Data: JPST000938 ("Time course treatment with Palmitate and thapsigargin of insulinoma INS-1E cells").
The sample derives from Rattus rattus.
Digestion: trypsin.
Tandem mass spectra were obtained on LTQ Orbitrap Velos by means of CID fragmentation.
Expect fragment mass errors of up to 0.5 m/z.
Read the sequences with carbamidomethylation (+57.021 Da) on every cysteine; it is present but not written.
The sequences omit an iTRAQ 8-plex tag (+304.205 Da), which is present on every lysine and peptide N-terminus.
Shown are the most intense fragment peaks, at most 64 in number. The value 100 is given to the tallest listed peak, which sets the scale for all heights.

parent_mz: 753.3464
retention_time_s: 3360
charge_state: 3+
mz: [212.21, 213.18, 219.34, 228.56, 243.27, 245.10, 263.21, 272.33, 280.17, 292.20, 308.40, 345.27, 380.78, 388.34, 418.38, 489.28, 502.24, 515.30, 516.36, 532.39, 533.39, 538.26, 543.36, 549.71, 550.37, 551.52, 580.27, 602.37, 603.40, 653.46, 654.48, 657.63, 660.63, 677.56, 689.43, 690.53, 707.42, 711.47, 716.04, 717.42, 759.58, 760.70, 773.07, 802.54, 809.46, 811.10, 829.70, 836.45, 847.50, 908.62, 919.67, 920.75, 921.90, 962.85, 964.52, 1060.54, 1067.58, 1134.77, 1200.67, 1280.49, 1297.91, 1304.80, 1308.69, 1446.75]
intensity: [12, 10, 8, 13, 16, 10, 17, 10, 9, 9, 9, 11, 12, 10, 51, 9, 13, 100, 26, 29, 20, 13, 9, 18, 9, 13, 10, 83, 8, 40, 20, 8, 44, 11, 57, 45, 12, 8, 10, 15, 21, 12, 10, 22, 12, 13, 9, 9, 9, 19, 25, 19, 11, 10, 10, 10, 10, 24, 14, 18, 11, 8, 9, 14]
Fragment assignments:
  515.30 y4
  602.37 y5
  689.43 y6
  418.38 b1 or y3
  660.63 b3
  532.39 b2
  516.36 y4 iso1
  919.67 b5
  759.58 b4
  920.75 b5 iso1
  760.70 b4 iso1
  345.27 y6^2
  1060.54 y10-NH3
  847.50 y8
  603.40 y5 iso1
Candidate: LNQVCFDDDGTSSPQDR [0.99]
Elemental formula: C85[13C]7H144N27[15N]O36S
Theoretical neutral mass: 2257.0224 Da
Matched intensity: 43%
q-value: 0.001
From protein: Nuclear pore complex protein Nup93 (Nup93, Q66HC5)
Position in protein: 418-434
Precursor neutral mass: 2257.017 Da